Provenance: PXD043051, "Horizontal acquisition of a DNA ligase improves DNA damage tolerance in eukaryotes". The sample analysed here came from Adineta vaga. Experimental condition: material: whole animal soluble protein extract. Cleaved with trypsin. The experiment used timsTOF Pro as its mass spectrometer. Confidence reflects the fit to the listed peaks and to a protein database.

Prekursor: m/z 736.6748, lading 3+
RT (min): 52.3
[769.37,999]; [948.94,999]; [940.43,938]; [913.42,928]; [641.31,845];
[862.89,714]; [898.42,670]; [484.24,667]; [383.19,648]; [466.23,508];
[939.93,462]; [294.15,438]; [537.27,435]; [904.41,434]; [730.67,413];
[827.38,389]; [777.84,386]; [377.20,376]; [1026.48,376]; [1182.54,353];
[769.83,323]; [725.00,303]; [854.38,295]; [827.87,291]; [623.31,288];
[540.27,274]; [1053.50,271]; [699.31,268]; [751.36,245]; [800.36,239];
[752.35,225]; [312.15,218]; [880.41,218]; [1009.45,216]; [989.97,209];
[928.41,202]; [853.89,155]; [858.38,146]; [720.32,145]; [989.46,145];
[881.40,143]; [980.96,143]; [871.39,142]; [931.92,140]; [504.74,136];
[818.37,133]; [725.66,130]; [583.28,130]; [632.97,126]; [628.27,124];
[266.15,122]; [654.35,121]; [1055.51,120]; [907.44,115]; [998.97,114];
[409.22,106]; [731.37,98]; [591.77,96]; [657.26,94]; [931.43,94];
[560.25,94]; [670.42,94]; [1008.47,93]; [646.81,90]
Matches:
* ETVAT(-h2o)AVHDFEQEQTYTEK [0.50]
* ET(-h2o)VATAVHDFEQEQTYTEK [0.20]
* E(-h2o)TVATAVHDFEQEQTYTEK [0.10]
* none of these [0.20]
Measured neutral mass: 2207.003 Da
Peak identities (first sequence): b(3)-H2O (312.15), y(3) (377.20), b(4)-H2O (383.19), b(5)-H2O (466.23), b(5) (484.24), y(8)-H2O++ (504.74), b(6)-H2O (537.27), y(4) (540.27), b(11)++ (591.77), y(5)-H2O (623.31), y(5) (641.31), b(7) (654.35), b(13)++ (720.32), precursor-H2O+++ (730.67), y(6)-H2O (751.36), y(6)-NH3 (752.35), y(6) (769.37), y(12)++ (777.84), y(13)-H2O++ (818.37), y(13)++ (827.38), y(14)-H2O++ (853.89), y(14)-NH3++ (854.38), y(14)++ (862.89), y(7)-H2O (880.41), y(7)-NH3 (881.40), y(7) (898.42), y(15)++ (904.41), y(16)-NH3++ (931.43), y(16)++ (939.93), y(16)++ isotope (940.43), y(17)-NH3++ (980.96), y(17)++ (989.46), y(17)++ isotope (989.97), y(8)-H2O (1008.47), y(8)-NH3 (1009.45), y(8) (1026.48), b(10) (1053.50), b(11) (1182.54)